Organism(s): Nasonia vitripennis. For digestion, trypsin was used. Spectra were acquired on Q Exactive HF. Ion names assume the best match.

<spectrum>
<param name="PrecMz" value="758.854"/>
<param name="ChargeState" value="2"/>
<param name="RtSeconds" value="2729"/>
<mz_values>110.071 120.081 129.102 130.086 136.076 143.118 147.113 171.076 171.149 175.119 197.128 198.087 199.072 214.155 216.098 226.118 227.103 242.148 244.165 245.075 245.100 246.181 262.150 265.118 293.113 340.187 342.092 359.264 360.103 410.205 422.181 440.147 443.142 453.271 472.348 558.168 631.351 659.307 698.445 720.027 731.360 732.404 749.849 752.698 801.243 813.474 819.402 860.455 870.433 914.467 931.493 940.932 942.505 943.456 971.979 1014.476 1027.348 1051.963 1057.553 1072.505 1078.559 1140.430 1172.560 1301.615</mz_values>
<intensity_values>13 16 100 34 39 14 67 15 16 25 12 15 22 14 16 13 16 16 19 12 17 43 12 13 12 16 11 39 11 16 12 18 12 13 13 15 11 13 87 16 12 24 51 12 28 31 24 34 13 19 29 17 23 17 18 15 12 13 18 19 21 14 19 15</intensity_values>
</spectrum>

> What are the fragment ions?
129.102 → y1-H2O
130.086 → y1-NH3
147.113 → y1
198.087 → b2-H2O
199.072 → b2-NH3
216.098 → b2
227.103 → internal PE
245.075 → internal ED
246.181 → y2
340.187 → internal PEI
342.092 → internal EDD-H2O
359.264 → y3
360.103 → internal EDD
443.142 → b4-NH3
453.271 → internal PEII
472.348 → y4
558.168 → b5-NH3
698.445 → y6
749.849 → prec-H2O²⁺
801.243 → b7-H2O
813.474 → y7
942.505 → y8
1027.348 → b9-H2O
1057.553 → y9
1140.430 → b10-H2O
1172.560 → y10
1301.615 → y11

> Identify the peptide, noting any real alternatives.
QSEDDEDPEIIVK
Match confidence: 99%

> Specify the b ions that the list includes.
b2.